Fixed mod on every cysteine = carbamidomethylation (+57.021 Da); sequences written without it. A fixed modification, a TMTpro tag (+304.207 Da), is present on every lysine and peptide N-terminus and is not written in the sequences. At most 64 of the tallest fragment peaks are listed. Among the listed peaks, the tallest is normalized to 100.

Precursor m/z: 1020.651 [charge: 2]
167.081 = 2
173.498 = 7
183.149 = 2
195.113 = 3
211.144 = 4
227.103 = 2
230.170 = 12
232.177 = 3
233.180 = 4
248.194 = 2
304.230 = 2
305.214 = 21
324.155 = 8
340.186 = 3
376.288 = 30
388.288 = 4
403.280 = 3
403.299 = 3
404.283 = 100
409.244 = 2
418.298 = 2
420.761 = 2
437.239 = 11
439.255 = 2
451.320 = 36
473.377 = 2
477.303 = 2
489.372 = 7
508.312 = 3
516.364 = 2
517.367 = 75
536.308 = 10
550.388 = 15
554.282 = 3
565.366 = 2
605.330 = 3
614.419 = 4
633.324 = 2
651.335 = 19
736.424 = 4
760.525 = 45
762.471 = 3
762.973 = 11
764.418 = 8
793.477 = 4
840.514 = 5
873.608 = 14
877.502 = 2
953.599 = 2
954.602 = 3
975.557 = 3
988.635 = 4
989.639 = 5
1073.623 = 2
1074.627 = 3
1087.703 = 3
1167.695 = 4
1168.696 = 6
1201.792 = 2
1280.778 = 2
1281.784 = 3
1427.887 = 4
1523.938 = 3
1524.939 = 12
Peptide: VLPPELVDLPLVK
Confidence: near certain, 99%
Theoretical neutral mass: 2039.2891 Da
Intensity explained: 80%
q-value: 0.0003
Protein: Leucine rich repeats and calponin homology domain containing 1 (Lrch1, F7FCE7)
Order taken from the database: P4-E5, P10-L11
Identified fragments:
167.081 = 2 "?"
173.498 = 7 "?"
183.149 = 2 "internal-LP-28"
195.113 = 3 "internal-PP"
211.144 = 4 "internal-LP"
227.103 = 2 "internal-PE"
230.170 = 12 "?"
232.177 = 3 "?"
233.180 = 4 "?"
248.194 = 2 "?"
304.230 = 2 "?"
305.214 = 21 "cleaved tag"
324.155 = 8 "internal-PPE"
340.186 = 3 "internal-PEL"
376.288 = 30 "a1"
388.288 = 4 "?"
403.280 = 3 "?"
403.299 = 3 "?"
404.283 = 100 "b1"
409.244 = 2 "?"
418.298 = 2 "?"
420.761 = 2 "?"
437.239 = 11 "internal-LPPE"
439.255 = 2 "internal-PELV"
451.320 = 36 "y1"
473.377 = 2 "?"
477.303 = 2 "?"
489.372 = 7 "a2"
508.312 = 3 "?"
516.364 = 2 "?"
517.367 = 75 "b2"
536.308 = 10 "internal-PPELV"
550.388 = 15 "y2"
554.282 = 3 "internal-PELVD"
565.366 = 2 "?"
605.330 = 3 "?"
614.419 = 4 "b3"
633.324 = 2 "?"
651.335 = 19 "internal-PPELVD"
736.424 = 4 "?"
760.525 = 45 "y4"
762.471 = 3 "y11^2"
762.973 = 11 "?"
764.418 = 8 "?"
793.477 = 4 "?"
840.514 = 5 "b5"
873.608 = 14 "y5"
877.502 = 2 "?"
953.599 = 2 "b6"
954.602 = 3 "b6 iso1"
975.557 = 3 "?"
988.635 = 4 "y6"
989.639 = 5 "y6 iso1"
1073.623 = 2 "?"
1074.627 = 3 "?"
1087.703 = 3 "y7"
1167.695 = 4 "b8"
1168.696 = 6 "b8 iso1"
1201.792 = 2 "?"
1280.778 = 2 "b9"
1281.784 = 3 "b9 iso1"
1427.887 = 4 "?"
1523.938 = 3 "y11"
1524.939 = 12 "?"

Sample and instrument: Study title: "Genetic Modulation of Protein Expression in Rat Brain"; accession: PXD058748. The specimen is from Rattus norvegicus. Recorded for this sample: material: whole brain. Peptides were generated by digestion with trypsin. Precursors were fragmented using HCD; instrument: Orbitrap Fusion.